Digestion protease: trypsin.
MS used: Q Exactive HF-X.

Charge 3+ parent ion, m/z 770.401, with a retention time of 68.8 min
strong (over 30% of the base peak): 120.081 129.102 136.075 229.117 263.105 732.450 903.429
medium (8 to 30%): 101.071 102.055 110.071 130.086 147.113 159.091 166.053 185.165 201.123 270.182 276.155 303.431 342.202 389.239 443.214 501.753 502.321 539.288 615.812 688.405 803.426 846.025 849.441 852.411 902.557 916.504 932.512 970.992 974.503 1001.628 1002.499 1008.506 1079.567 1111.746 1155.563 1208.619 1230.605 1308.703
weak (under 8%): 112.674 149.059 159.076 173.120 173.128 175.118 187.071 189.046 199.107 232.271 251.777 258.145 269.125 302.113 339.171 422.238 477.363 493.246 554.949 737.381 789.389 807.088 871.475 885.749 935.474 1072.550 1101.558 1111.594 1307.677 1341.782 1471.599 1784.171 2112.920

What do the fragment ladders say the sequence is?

The precursor's neutral mass is 2308.181 Da, given m/z 770.401 and charge 3+.

y series, C-terminal end first, starting from the mass of water plus a proton (19.018):
y1 147.113: +128.095 = K
y2 276.155: +129.042 = E
y3 389.239: +113.084 = L/I
y4 502.321: +113.082 = L/I
y5 688.405: +186.084 = W
y6 803.426: +115.021 = D
y7 916.504: +113.078 = L/I
y8 1079.567: +163.063 = Y
y9 1208.619: +129.052 = E
y10 1307.677: +99.058 = V
MH+ - last y ion: 1001.51 = an unresolved gap

From a start of one proton (1.007), the b ions read from the N-terminal end:
b(n) 539.288: +538.281 = an unresolved gap
b(n) 789.389: +250.101 = a gap, perhaps S + Y
b(n) 903.429: +114.040 = N
b(n) 1002.499: +99.070 = V
b(n) 1101.558: +99.059 = V
b(n) 1230.605: +129.047 = E

What the steps support is [538.281 Da][250.101 Da]NVVEYLDWLLEK; they leave the rest open. Each L may be isoleucine.

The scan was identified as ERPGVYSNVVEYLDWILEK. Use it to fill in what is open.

538.281: ERPGV, 538.286 by calculation
250.101: YS, 250.095 by calculation
Its calculated mass is 2308.174 Da, and the precursor gives 2308.181.

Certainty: very high
Annotated peaks: [(102.055, "a(1)"), (129.102, "y(1)-H2O"), (130.086, "y(1)-NH3"), (136.075, "imm(Y)"), (147.113, "y(1)"), (159.091, "imm(W)"), (258.145, "y(2)-H2O"), (269.125, "b(2)-NH3"), (276.155, "y(2)"), (389.239, "y(3)"), (443.214, "b(8)-H2O²⁺"), (493.246, "b(9)-NH3²⁺"), (501.753, "b(9)²⁺"), (502.321, "y(4)"), (539.288, "b(5)"), (615.812, "b(11)²⁺"), (688.405, "y(5)"), (789.389, "b(7)"), (803.426, "y(6)"), (903.429, "b(8)"), (916.504, "y(7)"), (935.474, "y(15)²⁺"), (974.503, "a(9)"), (1002.499, "b(9)"), (1008.506, "b(17)-H2O²⁺"), (1079.567, "y(8)"), (1101.558, "b(10)"), (1208.619, "y(9)"), (1230.605, "b(11)"), (1307.677, "y(10)")]